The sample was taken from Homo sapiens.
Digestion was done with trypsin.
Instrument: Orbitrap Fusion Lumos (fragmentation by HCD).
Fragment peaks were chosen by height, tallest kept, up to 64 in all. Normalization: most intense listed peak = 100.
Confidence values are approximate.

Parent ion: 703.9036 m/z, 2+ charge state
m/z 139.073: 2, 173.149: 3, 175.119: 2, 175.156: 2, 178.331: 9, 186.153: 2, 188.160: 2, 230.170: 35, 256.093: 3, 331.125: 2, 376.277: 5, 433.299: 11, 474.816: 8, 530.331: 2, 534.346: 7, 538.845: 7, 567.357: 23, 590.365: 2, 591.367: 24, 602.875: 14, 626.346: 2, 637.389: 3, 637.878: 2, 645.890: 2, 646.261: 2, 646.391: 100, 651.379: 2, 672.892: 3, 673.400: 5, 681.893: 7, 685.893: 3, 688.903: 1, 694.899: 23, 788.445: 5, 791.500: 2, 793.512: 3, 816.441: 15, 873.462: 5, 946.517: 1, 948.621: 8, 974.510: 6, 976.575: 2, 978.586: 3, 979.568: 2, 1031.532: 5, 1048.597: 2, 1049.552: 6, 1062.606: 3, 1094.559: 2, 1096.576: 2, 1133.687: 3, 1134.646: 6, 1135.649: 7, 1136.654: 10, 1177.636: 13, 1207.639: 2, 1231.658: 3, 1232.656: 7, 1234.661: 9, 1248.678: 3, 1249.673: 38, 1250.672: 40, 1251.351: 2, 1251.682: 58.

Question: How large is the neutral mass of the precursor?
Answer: 1405.793 Da, the result of (m/z minus 1.00728) times 2.

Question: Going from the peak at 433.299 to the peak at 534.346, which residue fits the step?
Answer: For a gap of 101.047, the match is threonine (T), with residue mass 101.048.

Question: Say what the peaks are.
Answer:
376.277 → y1 +K[TMT6plex]
433.299 → y2 +G
534.346 → y3 +T
591.367 → y4 +G
948.621 → y5 +K[TMT6plex]
474.816 → y5++
538.845 → y6++ +Q
567.357 → y7++ +G
602.875 → y8++ +A
646.391 → y9++ +S
331.125 → b4
816.441 → b6 +QK[TMT6plex]
873.462 → b7 +G
974.510 → b8 +T
1031.532 → b9 +G
530.331 → y6-NH3++
637.389 → y9-H2O++
637.878 → y9-NH3++
256.093 → b3-H2O
788.445 → a6
946.517 → a8
694.899 → p-H2O++
230.170 → cleaved tag

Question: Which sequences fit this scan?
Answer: DSAGQK[TMT6plex]GTGK[TMT6plex]
Est. probability: 0.99

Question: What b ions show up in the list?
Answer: b4, b6, b7, b8 and b9.

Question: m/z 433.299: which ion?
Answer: That's y2 at m/z 433.299, in other words the last 2 residues (GK), charge 1+.